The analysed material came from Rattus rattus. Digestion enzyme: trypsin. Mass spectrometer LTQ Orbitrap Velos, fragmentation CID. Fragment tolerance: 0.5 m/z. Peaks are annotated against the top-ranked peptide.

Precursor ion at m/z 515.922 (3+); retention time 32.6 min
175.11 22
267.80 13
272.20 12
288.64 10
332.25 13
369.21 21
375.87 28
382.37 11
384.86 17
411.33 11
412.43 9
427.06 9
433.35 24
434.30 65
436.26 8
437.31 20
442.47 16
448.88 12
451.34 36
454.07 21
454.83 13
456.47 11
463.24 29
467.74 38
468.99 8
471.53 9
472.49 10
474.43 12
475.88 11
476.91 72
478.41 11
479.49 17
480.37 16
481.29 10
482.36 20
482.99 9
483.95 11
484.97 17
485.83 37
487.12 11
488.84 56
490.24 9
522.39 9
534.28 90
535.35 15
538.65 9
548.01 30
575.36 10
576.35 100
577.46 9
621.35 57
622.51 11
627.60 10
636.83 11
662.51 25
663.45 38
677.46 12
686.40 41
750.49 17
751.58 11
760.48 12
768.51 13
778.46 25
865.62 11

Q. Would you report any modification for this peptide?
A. Yes: an iTRAQ 8-plex tag on the N-terminus and oxidation on M6.

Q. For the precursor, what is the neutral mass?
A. It comes to 1544.744 Da, via (m/z − 1.00728) × 3.

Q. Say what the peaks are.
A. 175.11 -> y1, 267.80 -> y4++, 384.86 -> y6++, 434.30 -> b1, 437.31 -> y3, 442.47 -> y7++, 463.24 -> b6++, 485.83 -> y8++, 534.28 -> y4, 535.35 -> y4 isotope, 576.35 -> b3, 577.46 -> b3 isotope, 621.35 -> y5, 622.51 -> y5 isotope, 636.83 -> b9++, 663.45 -> b4, 686.40 -> b10++, 778.46 -> b5

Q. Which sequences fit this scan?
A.
* [iTRAQ8plex]-EAASDM[Oxidation]SPYVR, probability 0.99

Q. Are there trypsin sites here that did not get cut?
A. Zero missed sites.

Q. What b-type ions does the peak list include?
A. b1, b3, b4, b5, b6, b9 and b10.

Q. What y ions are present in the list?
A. y1, y3, y4, y5, y6, y7 and y8.

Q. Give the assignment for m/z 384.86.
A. mz=384.86; ion=y6++; description=the last 6 residues (MSPYVR), charge 2+